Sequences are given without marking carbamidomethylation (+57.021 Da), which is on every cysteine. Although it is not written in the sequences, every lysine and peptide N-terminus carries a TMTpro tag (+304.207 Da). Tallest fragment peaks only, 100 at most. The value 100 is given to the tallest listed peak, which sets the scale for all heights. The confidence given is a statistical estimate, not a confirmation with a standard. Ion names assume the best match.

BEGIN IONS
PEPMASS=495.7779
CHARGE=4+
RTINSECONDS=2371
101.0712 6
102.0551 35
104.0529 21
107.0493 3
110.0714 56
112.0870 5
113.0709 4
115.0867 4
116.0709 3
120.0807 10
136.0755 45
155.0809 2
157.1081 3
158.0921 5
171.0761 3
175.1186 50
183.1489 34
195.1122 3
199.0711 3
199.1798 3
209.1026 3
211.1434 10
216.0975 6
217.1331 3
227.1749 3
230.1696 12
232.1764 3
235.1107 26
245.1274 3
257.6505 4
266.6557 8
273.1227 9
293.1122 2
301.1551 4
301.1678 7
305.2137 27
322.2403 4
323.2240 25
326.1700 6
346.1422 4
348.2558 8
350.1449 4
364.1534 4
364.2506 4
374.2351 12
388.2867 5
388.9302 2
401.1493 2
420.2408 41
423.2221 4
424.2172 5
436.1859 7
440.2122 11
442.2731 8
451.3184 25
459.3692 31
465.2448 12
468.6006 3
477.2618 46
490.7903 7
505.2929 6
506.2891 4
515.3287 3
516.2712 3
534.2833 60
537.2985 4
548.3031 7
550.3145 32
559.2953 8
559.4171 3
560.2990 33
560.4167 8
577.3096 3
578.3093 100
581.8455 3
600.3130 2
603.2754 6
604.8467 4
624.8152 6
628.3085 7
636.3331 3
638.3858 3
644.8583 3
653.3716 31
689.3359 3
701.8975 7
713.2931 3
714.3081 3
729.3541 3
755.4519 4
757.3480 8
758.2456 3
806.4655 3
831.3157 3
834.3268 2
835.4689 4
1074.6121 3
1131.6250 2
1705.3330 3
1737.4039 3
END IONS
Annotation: {"immonium H": 110.0714, "immonium R-NH3": 112.0870, "y(1)-H2O": 157.1081, "y(1)-NH3": 158.0921, "y(1)": 175.1186, "whole tag": 305.2137, "int PID": 326.1700, "b(1)": 420.2408, "int PPID": 423.2221, "b(2)": 477.2618, "y(8)²⁺": 490.7903, "y(4)": 515.3287, "y(9)²⁺": 548.3031, "a(3)": 550.3145, "b(3)-H2O": 560.2990, "b(3)": 578.3093, "y(10)²⁺": 604.8467, "y(11)-NH3²⁺": 644.8583, "y(11)²⁺": 653.3716, "y(12)²⁺": 701.8975, "y(6)-NH3": 755.4519}
Best candidate: DGTPPIDAHTRNLLR
Certainty: firm
Also possible: nothing close
Modified residues: only the fixed ones
Molecular formula: C79[13C]7H143N25[15N]2O26
Error: -2.4 ppm
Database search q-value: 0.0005
From protein: Transforming growth factor-beta-induced protein ig-h3 (TGFBI, Q15582)
Taxon: Homo sapiens

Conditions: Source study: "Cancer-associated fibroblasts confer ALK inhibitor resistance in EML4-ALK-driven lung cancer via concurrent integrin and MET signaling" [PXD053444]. The sample was prepared from Homo sapiens. Sample details: run type: fraction series; extract: whole proteome (no phospho-enrichment); tmt channels: vehicle (DMSO) or ALK inhibitor (AL1), monoculture or coculture with fibroblasts, 4 replicates each; fraction: 11. The protease used was trypsin. Instrument = Q Exactive; fragmentation = HCD.